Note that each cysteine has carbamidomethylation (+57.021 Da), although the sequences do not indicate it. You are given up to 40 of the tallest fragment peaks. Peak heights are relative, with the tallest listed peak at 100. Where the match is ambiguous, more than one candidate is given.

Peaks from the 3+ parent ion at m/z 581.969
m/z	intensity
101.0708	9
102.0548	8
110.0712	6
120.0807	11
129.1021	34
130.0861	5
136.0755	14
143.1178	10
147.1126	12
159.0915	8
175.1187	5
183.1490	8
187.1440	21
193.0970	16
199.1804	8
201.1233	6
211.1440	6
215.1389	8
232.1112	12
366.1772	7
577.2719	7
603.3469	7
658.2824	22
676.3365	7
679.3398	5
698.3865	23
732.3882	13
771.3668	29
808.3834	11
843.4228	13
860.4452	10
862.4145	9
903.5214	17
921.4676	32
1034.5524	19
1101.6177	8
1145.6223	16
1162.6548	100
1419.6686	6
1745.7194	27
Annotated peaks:
| m/z | ion |
|---|---|
| 147.1126 | y1 +K |
| 603.3469 | y5 |
| 732.3882 | y6 +E |
| 860.4452 | y7 +Q |
| 366.1772 | b3 +EHV |
| 658.2824 | b5 +YE |
| 771.3668 | b6 +I |
| 129.1021 | y1-H2O |
| 130.0861 | y1-NH3 |
| 843.4228 | y7-NH3 |
| 102.0548 | a1 |
| 101.0708 | imm. Q |
| 110.0712 | imm. H |
| 136.0755 | imm. Y |
Shortlist:
1. EHVYEILQETNIQK, confident, 99%
Mods: none
Cleavages seen: 7 of 13
Protein match: Sister chromatid cohesion protein PDS5 homolog B isoform X1 (LOC104231552, A0A1U7WZM7)
Residues: 607-620
Precursor neutral mass: 1742.885 Da

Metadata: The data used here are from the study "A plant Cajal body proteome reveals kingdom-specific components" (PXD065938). The sample was obtained from Nicotiana benthamiana. Experimental condition: material: leaf nuclear fractions and isolated Cajal bodies; extract: fluorescence-activated sorted nuclei and particles, crosslink reversed; method: label-free, Orbitrap Exploris 480, top20 HCD; pooled peak list. Digestion protease: trypsin. Where isotope peaks gave a fragment's charge, it was converted to its singly charged m/z.